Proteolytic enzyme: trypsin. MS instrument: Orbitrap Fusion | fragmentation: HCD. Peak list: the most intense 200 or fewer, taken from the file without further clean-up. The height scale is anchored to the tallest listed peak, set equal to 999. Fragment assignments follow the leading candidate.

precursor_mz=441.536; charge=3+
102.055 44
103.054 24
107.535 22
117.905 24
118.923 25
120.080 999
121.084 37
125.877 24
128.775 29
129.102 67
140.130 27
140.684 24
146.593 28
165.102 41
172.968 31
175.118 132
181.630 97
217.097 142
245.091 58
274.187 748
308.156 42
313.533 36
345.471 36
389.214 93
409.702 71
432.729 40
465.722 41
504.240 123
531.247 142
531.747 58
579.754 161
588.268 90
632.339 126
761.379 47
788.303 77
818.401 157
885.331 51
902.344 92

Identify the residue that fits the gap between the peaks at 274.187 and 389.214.
The residue mass of aspartate (D) is 115.027, which matches the gap of 115.027.

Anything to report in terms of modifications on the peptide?
No.

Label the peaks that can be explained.
ion	m/z
imm E	102.055
imm F	120.080
imm F M+1	121.084
y1	175.118
b2-NH3	245.091
y2	274.187
y5-NH3²⁺	308.156
y3	389.214
y7²⁺	409.702
y4	504.240
y10²⁺	531.247
y10²⁺ M+1	531.747
y11-NH3²⁺	579.754
y11²⁺	588.268
y5	632.339
y6	761.379
y7	818.401

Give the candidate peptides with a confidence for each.
FNGGEGEKDDVR (confidence 0.99)

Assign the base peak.
Ion imm F is the peak at m/z 120.080: the immonium ion of phenylalanine.